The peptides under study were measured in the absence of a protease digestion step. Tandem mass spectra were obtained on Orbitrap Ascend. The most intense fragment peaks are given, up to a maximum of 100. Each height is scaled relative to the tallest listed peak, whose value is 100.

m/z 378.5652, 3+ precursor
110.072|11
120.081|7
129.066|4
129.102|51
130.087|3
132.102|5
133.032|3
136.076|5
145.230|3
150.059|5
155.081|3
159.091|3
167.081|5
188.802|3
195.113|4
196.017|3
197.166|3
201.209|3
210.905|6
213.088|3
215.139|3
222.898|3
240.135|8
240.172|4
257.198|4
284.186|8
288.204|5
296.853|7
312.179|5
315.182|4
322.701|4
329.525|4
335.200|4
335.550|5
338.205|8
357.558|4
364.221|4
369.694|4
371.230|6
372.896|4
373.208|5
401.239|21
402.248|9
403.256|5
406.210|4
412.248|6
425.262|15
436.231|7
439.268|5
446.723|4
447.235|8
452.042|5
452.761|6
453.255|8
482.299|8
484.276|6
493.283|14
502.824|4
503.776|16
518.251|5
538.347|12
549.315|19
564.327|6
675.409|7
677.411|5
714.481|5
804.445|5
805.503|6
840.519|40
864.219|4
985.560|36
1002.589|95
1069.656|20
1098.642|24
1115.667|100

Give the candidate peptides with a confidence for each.
EAKKKFRNL
Assignment confidence: 99%
Other candidates: -

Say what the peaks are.
1002.589 -> b8, 985.560 -> b8-NH3, 549.315 -> y4, 493.283 -> b8-NH3++, 402.248 -> y3, 284.186 -> b5-H2O++, 120.081 -> F immonium, 805.503 -> y6, 677.411 -> y5, 403.256 -> y6++, 439.268 -> b4-H2O, 335.550 -> y8+++, 132.102 -> y1, 502.824 -> y8++